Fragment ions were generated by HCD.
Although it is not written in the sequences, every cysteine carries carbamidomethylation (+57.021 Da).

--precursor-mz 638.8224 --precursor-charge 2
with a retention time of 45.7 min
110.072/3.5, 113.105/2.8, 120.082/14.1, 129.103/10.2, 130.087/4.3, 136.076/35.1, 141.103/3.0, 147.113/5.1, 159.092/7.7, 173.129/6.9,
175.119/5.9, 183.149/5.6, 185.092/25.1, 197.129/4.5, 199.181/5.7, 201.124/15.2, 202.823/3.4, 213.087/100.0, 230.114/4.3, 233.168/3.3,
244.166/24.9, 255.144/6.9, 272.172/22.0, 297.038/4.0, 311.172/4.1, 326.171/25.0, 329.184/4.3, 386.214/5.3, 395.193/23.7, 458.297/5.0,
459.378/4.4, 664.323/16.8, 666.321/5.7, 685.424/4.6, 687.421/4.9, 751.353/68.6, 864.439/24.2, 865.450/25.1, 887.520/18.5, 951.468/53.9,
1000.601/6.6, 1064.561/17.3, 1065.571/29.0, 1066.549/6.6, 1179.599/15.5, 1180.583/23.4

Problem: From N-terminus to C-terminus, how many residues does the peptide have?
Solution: A total of 11 residues.

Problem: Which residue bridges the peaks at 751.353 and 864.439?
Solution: The match is leucine or isoleucine (L/I): gap 113.086, residue mass 113.084.

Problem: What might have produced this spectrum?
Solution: PDLSLSFMNPR
Assignment confidence: 0.99

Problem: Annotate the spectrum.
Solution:
* 175.119 = y(1)
* 272.172 = y(2)
* 386.214 = y(3)
* 664.323 = y(5)
* 751.353 = y(6)
* 864.439 = y(7)
* 951.468 = y(8)
* 1064.561 = y(9)
* 213.087 = b(2)
* 326.171 = b(3)
* 255.144 = y(2)-NH3
* 395.193 = b(4)-H2O
* 185.092 = a(2)
* 173.129 = internal-LS-CO
* 201.124 = internal-LS
* 120.082 = F immonium
* 865.450 = y(7) 13C

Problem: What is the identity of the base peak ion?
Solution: What appears at m/z 213.087 is b(2), namely the first 2 residues (PD), charge 1+.